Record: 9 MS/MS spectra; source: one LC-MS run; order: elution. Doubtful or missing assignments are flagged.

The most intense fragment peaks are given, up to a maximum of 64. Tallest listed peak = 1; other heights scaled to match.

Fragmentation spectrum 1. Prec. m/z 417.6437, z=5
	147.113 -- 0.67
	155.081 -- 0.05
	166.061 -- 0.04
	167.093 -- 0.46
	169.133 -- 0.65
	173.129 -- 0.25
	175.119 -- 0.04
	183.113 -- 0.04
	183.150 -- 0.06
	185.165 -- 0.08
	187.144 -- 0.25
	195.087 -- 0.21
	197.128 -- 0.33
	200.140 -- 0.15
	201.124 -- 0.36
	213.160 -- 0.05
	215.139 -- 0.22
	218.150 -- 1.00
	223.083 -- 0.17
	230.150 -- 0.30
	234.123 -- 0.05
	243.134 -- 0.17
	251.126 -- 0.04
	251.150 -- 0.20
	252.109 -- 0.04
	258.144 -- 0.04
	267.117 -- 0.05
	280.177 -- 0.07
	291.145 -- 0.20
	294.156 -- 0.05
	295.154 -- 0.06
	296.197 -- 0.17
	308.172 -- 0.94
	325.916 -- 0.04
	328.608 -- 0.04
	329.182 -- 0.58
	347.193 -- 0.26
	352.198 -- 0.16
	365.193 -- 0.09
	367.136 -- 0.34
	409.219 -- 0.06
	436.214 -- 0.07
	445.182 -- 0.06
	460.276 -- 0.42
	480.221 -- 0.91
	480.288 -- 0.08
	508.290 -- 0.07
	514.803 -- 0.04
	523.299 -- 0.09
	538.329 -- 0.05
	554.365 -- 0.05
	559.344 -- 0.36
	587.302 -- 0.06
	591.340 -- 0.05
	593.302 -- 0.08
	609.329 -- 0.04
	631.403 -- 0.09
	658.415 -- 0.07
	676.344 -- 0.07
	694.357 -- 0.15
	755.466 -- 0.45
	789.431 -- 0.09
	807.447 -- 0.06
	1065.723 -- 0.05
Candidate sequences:
* [Carbamidomethyl]-IHGDLTLHGVTKPVVLEAK: 0.55
* IH[Carbamidomethyl]GDLTLHGVTKPVVLEAK: 0.15
Peak labels (first sequence): y1 147.113; int. HG-CO 167.093; int. PV-CO 169.133; int. VL-CO 185.165; int. LT-CO 187.144; int. HG 195.087; int. PV 197.128; y2-H2O 200.140; y2-NH3 201.124; int. VL 213.160; int. LT 215.139; y2 218.150; int. TK 230.150; int. LE 243.134; int. LH 251.150; int. GVT 258.144; y5++ 280.177; int. HGV 294.156; int. PVV 296.197; b2 308.172; y3-H2O 329.182; y3 347.193; int. TLH 352.198; b3 365.193; int. TLHG 409.219; y4 460.276; b4 480.221; y5 559.344; b5 593.302; y6 658.415; b6-H2O 676.344; b6 694.357; y7 755.466; b7-H2O 789.431

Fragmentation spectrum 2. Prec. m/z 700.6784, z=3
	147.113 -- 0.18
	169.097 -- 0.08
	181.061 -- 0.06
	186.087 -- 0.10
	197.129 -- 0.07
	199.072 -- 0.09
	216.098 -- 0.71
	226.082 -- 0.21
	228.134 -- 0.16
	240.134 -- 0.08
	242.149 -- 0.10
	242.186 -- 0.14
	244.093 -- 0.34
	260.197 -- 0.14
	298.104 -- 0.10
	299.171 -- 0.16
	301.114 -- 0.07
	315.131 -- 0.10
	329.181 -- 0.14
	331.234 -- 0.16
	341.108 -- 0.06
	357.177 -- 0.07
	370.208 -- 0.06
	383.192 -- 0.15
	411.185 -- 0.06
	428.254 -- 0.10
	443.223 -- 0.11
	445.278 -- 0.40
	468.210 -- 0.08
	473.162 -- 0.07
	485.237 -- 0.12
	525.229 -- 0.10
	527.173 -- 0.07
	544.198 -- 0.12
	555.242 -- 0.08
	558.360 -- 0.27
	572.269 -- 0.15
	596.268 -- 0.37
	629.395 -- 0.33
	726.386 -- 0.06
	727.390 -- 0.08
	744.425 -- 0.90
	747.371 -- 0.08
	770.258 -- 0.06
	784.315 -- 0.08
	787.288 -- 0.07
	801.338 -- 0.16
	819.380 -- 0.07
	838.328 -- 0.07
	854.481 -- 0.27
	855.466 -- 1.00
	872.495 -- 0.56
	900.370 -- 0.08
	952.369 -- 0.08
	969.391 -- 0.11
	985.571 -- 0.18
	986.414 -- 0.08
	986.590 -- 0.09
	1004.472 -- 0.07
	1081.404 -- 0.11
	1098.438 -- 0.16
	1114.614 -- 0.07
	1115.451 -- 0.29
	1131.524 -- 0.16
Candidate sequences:
* TNLNENDANEIQN[Deamidated]AINALK: 0.99
Theoretical neutral mass: 2099.0131 Da; Protein match: Chaperone protein DnaK (dnaK, P55994); Order taken from the database: T1-N2, N6-D7, A8-N9
Peak labels: y1 147.113; int. AN 186.087; b2-NH3 199.072; b2 216.098; int. NE-H2O 226.082; int. NL 228.134; int. IQ 242.149; y2-H2O 242.186; int. NE 244.093; y2 260.197; int. AIN 299.171; int. NDA 301.114; int. ANE 315.131; b3 329.181; y3 331.234; int. LNE 357.177; int. AINA 370.208; y4-NH3 428.254; b4 443.223; y4 445.278; int. NEND 473.162; int. NEIQ 485.237; b5-NH3 555.242; y5 558.360; b5 572.269; y6 629.395; y7-NH3 727.390; y7 744.425; b7-NH3 784.315; b7 801.338; y8-NH3 855.466; y8 872.495; b9-NH3 969.391; y9 985.571; b9 986.414; b10-NH3 1098.438; y10 1114.614; b10 1115.451

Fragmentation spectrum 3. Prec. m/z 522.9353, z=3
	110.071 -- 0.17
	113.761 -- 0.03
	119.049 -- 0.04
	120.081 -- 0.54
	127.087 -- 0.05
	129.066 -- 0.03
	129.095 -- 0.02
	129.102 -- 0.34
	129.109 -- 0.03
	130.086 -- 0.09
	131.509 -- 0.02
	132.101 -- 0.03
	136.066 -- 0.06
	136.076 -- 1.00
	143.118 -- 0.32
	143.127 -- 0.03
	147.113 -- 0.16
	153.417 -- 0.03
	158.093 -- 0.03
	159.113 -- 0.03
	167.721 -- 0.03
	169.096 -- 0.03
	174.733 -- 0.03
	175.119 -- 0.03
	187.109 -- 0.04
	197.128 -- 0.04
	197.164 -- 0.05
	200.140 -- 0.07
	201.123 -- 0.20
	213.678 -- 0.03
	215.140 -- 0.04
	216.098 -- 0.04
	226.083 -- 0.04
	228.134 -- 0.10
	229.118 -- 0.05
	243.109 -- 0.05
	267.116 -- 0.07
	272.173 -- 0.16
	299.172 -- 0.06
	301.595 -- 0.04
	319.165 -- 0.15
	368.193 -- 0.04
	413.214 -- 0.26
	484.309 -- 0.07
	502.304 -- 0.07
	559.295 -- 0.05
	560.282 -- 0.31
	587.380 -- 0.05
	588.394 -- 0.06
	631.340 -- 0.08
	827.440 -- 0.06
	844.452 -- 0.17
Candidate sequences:
* [Carbamidomethyl]-IGANFYNVENQIK: 0.75
Peak labels: imm. F 120.081; int. GA 129.066; y1-H2O 129.102; y1-NH3 130.086; imm. Y 136.076; a1 143.118; y1 147.113; a2 200.140; int. VE-CO 201.123; b2 228.134; int. VE 229.118; int. NQ 243.109; b3 299.172; b4 413.214; y4 502.304; b5 560.282; y5 631.340; y7 844.452

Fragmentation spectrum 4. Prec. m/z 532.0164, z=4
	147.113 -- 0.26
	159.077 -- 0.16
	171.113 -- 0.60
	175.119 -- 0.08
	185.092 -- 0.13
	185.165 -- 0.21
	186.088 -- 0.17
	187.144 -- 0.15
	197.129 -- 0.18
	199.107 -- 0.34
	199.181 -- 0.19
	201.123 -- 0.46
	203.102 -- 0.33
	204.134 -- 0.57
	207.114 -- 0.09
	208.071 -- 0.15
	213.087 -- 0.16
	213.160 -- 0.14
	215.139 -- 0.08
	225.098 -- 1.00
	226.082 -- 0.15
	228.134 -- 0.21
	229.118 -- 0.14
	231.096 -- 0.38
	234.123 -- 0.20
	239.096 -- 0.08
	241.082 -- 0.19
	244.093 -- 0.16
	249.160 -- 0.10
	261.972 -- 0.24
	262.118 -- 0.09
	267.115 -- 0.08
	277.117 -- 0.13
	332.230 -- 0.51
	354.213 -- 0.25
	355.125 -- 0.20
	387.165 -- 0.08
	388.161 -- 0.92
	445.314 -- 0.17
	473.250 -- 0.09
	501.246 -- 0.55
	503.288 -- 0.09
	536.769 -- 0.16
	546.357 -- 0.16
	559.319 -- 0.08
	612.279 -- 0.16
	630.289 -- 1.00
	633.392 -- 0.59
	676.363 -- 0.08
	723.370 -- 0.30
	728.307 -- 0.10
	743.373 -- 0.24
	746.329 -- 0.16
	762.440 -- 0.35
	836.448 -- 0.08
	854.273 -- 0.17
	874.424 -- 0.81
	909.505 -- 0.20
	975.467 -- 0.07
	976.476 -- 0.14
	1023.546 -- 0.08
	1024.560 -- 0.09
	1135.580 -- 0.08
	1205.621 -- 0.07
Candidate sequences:
* SHYIELTEENFESTIK[Carbamidomethyl]K: 0.65
* SHYIELTEENFESTIKK[Carbamidomethyl]: 0.10
Peak labels (first sequence): y1 147.113; int. LT-CO 187.144; int. LT-H2O 197.129; int. TE-CO 203.102; int. TE-H2O 213.087; int. LT 215.139; b2 225.098; int. EN-H2O 226.082; int. TE 231.096; int. NF-CO 234.123; int. EN 244.093; int. NF 262.118; int. FE 277.117; y2 332.230; b3 388.161; y3 445.314; a4 473.250; b4 501.246; y4 546.357; b5-H2O 612.279; b5 630.289; y5 633.392; b6 743.373; y6 762.440; y7 909.505; y8 1023.546

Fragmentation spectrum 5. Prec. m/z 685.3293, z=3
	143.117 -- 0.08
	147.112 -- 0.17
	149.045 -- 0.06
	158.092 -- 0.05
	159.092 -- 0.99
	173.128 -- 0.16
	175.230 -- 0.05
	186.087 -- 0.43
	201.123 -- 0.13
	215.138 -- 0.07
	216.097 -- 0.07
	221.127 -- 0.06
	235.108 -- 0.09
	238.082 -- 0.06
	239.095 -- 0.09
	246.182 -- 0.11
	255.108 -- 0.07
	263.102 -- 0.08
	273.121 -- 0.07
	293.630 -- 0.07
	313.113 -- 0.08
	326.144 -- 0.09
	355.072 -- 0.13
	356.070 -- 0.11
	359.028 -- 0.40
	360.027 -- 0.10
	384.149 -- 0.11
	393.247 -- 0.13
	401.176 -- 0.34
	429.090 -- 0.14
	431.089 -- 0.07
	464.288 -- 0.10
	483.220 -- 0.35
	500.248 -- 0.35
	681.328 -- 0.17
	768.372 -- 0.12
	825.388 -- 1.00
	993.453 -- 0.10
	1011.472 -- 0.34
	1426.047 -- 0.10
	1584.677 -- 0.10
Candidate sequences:
* [Carbamidomethyl]-AGSAGVITNNTWGSGC[Carbamidomethyl]AFVK: 0.70
Peak labels: y1 147.112; a2 158.092; imm. W 159.092; b2 186.087; int. IT 215.138; int. TN 216.097; y2 246.182; b3-H2O 255.108; b3 273.121; b4-H2O 326.144; y3 393.247; b5 401.176; y4 464.288; b6 500.248; y6 681.328; y7 768.372; y8 825.388; y9-H2O 993.453; y9 1011.472

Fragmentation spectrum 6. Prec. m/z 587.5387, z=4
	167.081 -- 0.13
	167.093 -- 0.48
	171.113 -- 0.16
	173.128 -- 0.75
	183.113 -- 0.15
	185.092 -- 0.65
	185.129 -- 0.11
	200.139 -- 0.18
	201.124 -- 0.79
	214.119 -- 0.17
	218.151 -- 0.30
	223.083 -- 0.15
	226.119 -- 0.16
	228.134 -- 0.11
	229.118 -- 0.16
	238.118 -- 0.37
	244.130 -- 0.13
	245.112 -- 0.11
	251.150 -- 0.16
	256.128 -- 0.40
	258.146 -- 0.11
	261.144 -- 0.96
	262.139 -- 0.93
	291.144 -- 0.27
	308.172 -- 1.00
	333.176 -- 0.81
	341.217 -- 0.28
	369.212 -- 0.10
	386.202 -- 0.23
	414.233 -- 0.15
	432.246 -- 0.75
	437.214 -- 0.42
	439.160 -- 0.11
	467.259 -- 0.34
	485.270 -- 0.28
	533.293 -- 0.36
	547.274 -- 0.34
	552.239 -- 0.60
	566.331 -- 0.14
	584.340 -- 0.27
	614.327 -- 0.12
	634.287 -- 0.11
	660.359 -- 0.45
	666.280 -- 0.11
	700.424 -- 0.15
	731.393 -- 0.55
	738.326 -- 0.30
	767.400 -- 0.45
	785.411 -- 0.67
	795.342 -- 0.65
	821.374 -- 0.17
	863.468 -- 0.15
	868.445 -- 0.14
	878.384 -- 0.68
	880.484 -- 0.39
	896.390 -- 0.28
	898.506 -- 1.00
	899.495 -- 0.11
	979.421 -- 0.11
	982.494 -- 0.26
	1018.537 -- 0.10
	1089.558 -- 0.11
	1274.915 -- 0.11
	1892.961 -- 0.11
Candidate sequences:
* [Carbamidomethyl]-IHEDWGTTPSAINHALDVADK: 0.85
* IH[Carbamidomethyl]EDWGTTPSAINHALDVADK: 0.05
Theoretical neutral mass: 2346.1240 Da; Protein match: Urease subunit beta (ureB, P69996); Order taken from the database: T8-I12, D20-K21
Peak labels (first sequence): int. PS-H2O 167.081; y3++ 167.093; b1 171.113; int. PS 185.092; int. AI 185.129; int. IN-CO 200.139; int. LD-CO 201.124; int. IN 228.134; int. LD 229.118; int. PSA-H2O 238.118; y2-H2O 244.130; y2-NH3 245.112; int. PSA 256.128; y2 262.139; b2 308.172; y3 333.176; int. PSAI 369.212; int. SAIN 386.202; y4-H2O 414.233; y4 432.246; b3 437.214; y5 547.274; b4 552.239; y6 660.359; y7 731.393; b5 738.326; b6 795.342; y8 868.445; b7-H2O 878.384; b7 896.390; b8-H2O 979.421; y9 982.494

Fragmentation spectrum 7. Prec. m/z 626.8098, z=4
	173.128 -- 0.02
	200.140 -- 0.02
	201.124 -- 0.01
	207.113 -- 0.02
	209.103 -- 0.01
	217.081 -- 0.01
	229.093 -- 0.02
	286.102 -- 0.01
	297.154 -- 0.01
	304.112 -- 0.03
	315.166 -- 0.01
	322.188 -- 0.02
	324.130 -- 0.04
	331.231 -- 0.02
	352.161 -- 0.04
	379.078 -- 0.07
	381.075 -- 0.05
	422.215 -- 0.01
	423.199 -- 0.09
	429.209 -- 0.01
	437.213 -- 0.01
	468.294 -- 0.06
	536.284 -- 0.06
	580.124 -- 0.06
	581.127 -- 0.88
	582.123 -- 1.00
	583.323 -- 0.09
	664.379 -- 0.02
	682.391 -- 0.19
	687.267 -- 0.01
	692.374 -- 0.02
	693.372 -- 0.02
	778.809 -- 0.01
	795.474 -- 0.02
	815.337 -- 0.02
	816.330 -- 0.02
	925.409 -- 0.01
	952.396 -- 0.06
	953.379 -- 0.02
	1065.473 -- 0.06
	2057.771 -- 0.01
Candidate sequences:
* [Carbamidomethyl]-AYEHEQHISESINNIVDHAIK: 0.25
* AYEH[Carbamidomethyl]EQHISESINNIVDHAIK: 0.10
Peak labels (first sequence): y3 331.231; y4 468.294; y5 583.323; y6-H2O 664.379; y6 682.391; b5 687.267; y7 795.474; b6 815.337; b7 952.396; b8 1065.473

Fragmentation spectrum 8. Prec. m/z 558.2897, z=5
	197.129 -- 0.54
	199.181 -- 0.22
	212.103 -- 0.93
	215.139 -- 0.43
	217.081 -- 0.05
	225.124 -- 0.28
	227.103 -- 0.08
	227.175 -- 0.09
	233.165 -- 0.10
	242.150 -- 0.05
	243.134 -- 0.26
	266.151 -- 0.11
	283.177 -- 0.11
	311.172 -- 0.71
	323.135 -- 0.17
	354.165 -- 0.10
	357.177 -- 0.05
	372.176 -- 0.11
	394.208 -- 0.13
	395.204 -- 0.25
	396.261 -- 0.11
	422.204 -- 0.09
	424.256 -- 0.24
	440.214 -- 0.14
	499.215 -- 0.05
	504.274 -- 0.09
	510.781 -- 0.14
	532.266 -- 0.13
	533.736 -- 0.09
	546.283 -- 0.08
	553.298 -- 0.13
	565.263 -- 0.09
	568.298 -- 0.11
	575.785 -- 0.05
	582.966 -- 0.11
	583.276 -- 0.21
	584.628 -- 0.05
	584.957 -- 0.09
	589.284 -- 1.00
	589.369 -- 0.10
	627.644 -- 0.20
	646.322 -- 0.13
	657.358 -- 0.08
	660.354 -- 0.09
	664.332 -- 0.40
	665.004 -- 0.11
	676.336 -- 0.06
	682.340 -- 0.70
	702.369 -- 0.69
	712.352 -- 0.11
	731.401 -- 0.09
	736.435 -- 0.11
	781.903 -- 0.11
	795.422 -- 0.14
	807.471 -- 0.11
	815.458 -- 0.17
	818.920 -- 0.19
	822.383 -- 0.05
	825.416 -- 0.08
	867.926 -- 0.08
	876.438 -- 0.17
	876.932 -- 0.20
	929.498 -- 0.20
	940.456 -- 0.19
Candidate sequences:
* ELEPNVILGAN[Deamidated]GIDRHENIIGHGYR: 0.98
Theoretical neutral mass: 2786.4100 Da; Protein match: Malate:quinone oxidoreductase (mqo, O24913); Order taken from the database: E1-L2, P4-N5, G9-A10, G12-E17, G23-R25
Peak labels: int. IL-CO 199.181; int. PN 212.103; a2 215.139; b2-H2O 225.124; int. EP 227.103; int. IL 227.175; int. LGA 242.150; b2 243.134; int. PNV 311.172; b3-H2O 354.165; int. ENI 357.177; b3 372.176; y3 395.204; int. PNVI 424.256; int. EPNV 440.214; y4 532.266; y14+++ 546.283; b5-H2O 565.263; b5 583.276; y15+++ 584.628; y15+++ isotope 584.957; y5 589.284; b6-H2O 664.332; y18+++ 665.004; b6 682.340; y6 702.369; y13-NH3++ 781.903; b7 795.422; y7 815.458; y14++ 818.920; y15-NH3++ 867.926; y15++ 876.438; y15++ isotope 876.932; y8 929.498; y17++ 940.456

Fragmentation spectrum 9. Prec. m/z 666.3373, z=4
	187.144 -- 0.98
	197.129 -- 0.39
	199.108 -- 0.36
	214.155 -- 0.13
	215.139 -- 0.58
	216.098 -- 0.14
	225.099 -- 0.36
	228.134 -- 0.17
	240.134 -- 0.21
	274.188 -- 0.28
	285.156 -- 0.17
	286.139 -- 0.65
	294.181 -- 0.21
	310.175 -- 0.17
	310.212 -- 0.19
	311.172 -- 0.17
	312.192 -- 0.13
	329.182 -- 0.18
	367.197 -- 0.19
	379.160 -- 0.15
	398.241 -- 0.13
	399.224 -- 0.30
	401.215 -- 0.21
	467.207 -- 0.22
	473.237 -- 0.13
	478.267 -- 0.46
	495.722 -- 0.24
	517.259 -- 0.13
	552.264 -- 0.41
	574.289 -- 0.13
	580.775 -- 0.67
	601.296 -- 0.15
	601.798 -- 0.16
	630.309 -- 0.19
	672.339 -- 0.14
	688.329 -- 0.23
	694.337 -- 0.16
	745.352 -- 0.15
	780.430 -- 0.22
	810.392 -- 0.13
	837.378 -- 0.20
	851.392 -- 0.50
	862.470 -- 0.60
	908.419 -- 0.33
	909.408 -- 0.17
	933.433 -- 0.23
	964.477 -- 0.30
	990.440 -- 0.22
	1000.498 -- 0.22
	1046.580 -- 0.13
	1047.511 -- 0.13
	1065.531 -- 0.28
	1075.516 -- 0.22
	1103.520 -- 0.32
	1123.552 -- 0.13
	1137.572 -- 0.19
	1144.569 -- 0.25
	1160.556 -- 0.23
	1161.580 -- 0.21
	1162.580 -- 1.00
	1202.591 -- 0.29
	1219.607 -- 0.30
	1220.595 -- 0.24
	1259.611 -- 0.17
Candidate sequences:
* SHNQH[Carbamidomethyl]SIEIGVQIPTIYNTYYK: 0.55
* SHNQHSIE[Carbamidomethyl]IGVQIPTIYNTYYK: 0.20
Peak labels (first sequence): b2 225.099; int. GVQ 285.156; int. IPT-H2O 294.181; y2 310.175; int. IPT 312.192; int. YNT 379.160; int. IGVQ 398.241; int. EIGV 399.224; y3 473.237; b8++ 495.722; b9++ 552.264; y4 574.289; b10++ 580.775; b11++ 630.309; y5 688.329; b12++ 694.337; y6 851.392; y7 964.477; b8 990.440; y8-H2O 1047.511; y8 1065.531; b9 1103.520; y9-H2O 1144.569; b10 1160.556; y9 1162.580; y20++ 1219.607; b11 1259.611

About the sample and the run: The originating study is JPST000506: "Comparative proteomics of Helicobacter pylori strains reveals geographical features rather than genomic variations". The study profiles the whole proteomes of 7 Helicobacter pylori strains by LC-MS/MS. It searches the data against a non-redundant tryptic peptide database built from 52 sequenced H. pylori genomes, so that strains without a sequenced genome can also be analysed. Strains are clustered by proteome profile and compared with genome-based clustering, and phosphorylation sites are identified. Recorded for this sample: organism: Helicobacter pylori. Protein cleavage by trypsin.